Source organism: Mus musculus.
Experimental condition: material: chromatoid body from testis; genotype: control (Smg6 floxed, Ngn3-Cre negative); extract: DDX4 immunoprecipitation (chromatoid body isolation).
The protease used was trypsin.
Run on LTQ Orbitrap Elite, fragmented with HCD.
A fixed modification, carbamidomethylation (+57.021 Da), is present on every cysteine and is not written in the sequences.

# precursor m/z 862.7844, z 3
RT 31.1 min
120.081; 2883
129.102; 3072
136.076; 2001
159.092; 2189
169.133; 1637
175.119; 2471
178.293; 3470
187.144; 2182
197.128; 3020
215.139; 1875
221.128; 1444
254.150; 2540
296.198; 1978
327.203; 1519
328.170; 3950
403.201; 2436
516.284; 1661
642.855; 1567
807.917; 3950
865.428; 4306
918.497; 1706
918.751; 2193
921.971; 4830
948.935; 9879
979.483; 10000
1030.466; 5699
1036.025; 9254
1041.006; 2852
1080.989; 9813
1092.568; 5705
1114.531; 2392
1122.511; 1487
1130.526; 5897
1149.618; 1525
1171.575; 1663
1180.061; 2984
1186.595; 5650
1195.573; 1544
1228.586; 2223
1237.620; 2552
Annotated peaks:
175.119 → y1 +R
642.855 → y11++
807.917 → y14++ +NSE
865.428 → y15++ +D
921.971 → y16++ +I
979.483 → y17++ +D
1036.025 → y18++ +L
1092.568 → y19++ +L
1186.595 → y21++ +GM
215.139 → b2 +IT
403.201 → b4 +GM
516.284 → b5 +L
221.128 → y4-NH3++
197.128 → b2-H2O
254.150 → b3-H2O
187.144 → a2
Interpretation: ITGMLLDIDNSEPLRMLESPVSR 0.90
PTMs: none | Molecular formula: C110H188N30O37S2 | Calculated monoisotopic mass: 2585.3193 Da | Bond coverage: 9 of 22 | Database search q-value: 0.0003 | Neutral mass: 2585.331 Da